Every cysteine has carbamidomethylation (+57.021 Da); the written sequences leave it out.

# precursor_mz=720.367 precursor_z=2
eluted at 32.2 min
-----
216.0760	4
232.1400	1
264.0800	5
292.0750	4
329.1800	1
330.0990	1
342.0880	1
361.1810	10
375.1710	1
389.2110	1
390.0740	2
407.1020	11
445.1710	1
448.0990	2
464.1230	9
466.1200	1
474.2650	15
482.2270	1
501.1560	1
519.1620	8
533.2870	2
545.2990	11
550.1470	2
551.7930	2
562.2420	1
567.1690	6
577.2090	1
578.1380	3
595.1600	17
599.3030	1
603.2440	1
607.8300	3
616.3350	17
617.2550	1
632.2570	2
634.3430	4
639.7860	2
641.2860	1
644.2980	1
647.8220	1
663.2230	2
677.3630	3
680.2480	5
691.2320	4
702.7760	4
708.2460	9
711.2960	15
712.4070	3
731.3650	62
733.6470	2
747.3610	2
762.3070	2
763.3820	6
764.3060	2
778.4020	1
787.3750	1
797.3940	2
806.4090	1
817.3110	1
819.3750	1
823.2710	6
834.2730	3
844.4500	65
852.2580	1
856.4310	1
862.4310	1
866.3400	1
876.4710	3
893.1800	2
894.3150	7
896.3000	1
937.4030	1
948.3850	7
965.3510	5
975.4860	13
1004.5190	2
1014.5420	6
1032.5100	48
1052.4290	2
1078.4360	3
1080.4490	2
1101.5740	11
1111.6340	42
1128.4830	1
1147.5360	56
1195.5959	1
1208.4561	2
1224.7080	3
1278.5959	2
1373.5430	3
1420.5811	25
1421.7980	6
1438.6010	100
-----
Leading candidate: (-17.03)-QNLPQLEGSTLEK
Reliability: fairly confident, 90%
PTMs: cyclisation to pyroglutamate on the N-terminus
Elemental formula: C62H102N16O23
Theoretical neutral mass: 1438.7304 Da
Matched intensity: 7%
Taxon: Periconia digitata
Observed mass: 1438.719 Da
Residues whose order the peaks leave open: Q1-N2, G8-K13
Peak assignments: 607.8300: y11++, 616.3350: y6-H2O, 634.3430: y6, 677.3630: b6, 763.3820: y7, 806.4090: b7, 876.4710: y8, 1004.5190: y9, 1101.5740: y10
Probably co-isolated: CMDGMIDAALEGR (2+, m/z 719.81): 232.1400: y2, 361.1810: y3, 407.1020: b3, 474.2650: y4, 731.3650: y7, 844.4500: y8, 894.3150: b8, 965.3510: b9, 1032.5100: y10, 1078.4360: b10, 1147.5360: y11

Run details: The biological material was derived from Periconia digitata. Sample conditions: strain: Y3 (CNCM I-4278); material: mycelium. Digestion was done with trypsin. Mass spectrometer used: timsTOF Pro.